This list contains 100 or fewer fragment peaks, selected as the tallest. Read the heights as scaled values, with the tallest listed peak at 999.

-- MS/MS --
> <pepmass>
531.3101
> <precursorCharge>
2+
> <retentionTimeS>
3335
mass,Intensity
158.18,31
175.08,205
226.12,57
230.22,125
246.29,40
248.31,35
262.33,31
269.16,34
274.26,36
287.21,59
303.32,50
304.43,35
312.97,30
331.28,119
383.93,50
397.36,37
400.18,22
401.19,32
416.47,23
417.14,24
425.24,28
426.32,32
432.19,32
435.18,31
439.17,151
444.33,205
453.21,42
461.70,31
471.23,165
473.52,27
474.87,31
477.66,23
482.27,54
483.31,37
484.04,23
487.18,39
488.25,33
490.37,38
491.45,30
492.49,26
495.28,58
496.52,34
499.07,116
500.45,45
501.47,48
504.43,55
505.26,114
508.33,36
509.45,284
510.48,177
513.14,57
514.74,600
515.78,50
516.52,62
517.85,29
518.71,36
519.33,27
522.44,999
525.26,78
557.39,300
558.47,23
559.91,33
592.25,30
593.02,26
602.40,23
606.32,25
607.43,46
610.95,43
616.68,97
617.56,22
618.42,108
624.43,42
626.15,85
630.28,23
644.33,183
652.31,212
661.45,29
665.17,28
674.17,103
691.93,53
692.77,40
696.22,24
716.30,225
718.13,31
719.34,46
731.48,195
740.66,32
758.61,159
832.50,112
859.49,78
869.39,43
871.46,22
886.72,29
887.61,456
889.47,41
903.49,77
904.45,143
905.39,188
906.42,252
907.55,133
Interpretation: (+229.16)-TLLSNER
Assignment confidence: 98%
Modified residues: a TMT 6/10/11-plex tag on the N-terminus | Chemical formula: C42[13C]4H81N12[15N]O15 | Theoretical neutral mass: 1060.6080 Da | Error: -2.2 ppm | Matched intensity: 37% | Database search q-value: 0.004 | From protein: Uncharacterized protein (PAPYR_9780, A0ABQ8UCD9) | Organism: Paratrimastix pyriformis | Measured neutral mass: 1060.606 Da
Ions assigned: 522.44 precursor-H2O++, 887.61 b6+, 557.39 b3+, 444.33 b2+, 175.08 y1+, 731.48 y6+, 644.33 b4+, 758.61 b5+, 331.28 b1+, 505.26 y4+, 618.42 y5+, 287.21 y2-NH3+, 303.32 a1+, 426.32 b2-H2O+, 401.19 y3-NH3+, 158.18 y1-NH3+, 558.47 b3+ iso1

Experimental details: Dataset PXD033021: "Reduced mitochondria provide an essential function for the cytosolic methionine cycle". The sample under study is from Paratrimastix pyriformis. Sample details: material: cells; tmt channels: differential centrifugation subcellular fractions (LOPIT). Digest: trypsin. The mass spectrometer used was Orbitrap Fusion, with CID as the fragmentation method. Low-resolution MS/MS; allow 0.5 m/z on fragment masses.